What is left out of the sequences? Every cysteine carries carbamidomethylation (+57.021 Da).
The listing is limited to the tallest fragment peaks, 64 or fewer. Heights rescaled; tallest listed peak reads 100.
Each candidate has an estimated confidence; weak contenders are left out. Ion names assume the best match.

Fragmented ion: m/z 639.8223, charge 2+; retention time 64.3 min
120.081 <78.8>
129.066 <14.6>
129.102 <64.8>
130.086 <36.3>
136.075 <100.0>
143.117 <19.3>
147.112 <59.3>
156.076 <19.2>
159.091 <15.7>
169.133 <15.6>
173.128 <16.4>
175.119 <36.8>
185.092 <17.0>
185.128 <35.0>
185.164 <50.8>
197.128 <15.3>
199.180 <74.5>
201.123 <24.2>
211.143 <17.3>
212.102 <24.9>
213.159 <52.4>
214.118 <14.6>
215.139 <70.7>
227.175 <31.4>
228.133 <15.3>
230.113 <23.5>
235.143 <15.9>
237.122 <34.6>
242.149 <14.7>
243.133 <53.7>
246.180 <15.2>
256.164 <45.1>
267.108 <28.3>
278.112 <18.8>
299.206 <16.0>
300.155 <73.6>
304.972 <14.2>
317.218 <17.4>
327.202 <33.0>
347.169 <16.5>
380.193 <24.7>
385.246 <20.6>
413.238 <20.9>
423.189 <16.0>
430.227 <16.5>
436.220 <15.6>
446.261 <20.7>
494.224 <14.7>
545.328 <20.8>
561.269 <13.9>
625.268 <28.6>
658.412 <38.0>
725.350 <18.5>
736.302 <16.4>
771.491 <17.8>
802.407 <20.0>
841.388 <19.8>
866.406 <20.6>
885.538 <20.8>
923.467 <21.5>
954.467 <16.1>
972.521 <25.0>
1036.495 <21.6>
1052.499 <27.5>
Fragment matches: y1-H2O at 129.102, y1-NH3 at 130.086, y1 at 147.112, a2 at 215.139, b2 at 243.133, b3 at 300.155, a4 at 385.246, b4 at 413.238, y3 at 423.189, y4-CH4SO at 430.227, y4 at 494.224, y5-CH4SO at 561.269, y5 at 625.268, y6-NH3 at 736.302, y7-CH4SO at 802.407, y7 at 866.406, y9-CH4SO at 972.521
Proposed sequence: LEGLLQMAM(+15.99)EK, 98%
Modifications: oxidation on M9 | Formula: C54H95N13O18S2 | Monoisotopic mass: 1277.6359 Da | Precursor error: -4.6 ppm | Matched intensity: 31% | Residues the ladder does not order: L1-E2, L5-Q6, M9-E10

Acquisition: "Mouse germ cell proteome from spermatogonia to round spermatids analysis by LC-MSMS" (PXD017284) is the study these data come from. Organism(s): Mus musculus. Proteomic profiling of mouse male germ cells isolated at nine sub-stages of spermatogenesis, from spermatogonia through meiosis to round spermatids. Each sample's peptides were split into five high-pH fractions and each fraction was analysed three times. Digestion of the proteins employed trypsin. Which instrument and fragmentation? Q Exactive HF and HCD.